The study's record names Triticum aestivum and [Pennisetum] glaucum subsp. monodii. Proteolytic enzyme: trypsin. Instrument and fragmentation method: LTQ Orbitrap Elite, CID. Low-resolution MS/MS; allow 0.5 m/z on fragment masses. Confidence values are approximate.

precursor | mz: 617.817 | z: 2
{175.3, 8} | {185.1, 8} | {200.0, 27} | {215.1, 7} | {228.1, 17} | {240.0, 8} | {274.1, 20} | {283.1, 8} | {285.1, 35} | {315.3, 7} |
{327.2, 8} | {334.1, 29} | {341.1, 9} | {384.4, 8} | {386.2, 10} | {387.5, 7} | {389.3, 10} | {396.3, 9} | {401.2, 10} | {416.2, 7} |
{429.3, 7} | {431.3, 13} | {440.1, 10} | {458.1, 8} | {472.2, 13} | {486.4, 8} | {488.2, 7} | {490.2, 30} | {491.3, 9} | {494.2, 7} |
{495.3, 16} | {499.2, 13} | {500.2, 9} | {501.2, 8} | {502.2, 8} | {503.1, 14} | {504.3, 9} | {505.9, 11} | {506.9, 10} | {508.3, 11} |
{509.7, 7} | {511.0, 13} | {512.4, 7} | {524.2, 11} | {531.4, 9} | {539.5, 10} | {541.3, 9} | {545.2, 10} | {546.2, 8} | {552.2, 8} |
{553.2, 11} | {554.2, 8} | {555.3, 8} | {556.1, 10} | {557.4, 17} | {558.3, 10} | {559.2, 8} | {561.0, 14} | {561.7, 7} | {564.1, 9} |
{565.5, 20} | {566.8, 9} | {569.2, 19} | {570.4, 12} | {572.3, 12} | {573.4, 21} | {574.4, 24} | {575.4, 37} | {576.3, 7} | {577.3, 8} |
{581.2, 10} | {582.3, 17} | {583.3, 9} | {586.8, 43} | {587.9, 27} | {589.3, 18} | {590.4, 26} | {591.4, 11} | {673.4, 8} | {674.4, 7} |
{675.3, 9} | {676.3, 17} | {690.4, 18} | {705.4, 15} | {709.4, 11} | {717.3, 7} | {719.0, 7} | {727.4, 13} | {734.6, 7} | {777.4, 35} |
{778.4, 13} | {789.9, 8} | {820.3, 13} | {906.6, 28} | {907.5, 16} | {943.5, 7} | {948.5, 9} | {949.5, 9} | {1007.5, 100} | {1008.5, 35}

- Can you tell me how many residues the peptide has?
  11 residues in total.

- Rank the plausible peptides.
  {"NITESTVTDVR": 0.99}

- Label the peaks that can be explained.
  200.0 is a2 | 228.1 is b2 | 274.1 is y2 | 389.3 is y3 or y7^2+ | 440.1 is b4-H2O | 458.1 is b4 | 472.2 is y4-H2O | 490.2 is y4 | 491.3 is y4 13C | 545.2 is b5 | 561.0 is y10^2+ | 572.3 is y5-NH3 | 589.3 is y5 | 673.4 is y6-NH3 | 690.4 is y6 | 717.3 is a7 | 727.4 is b7-H2O | 777.4 is y7 | 778.4 is y7 13C | 906.6 is y8 | 907.5 is y8 13C | 943.5 is b9-H2O | 1007.5 is y9 | 1008.5 is y9 13C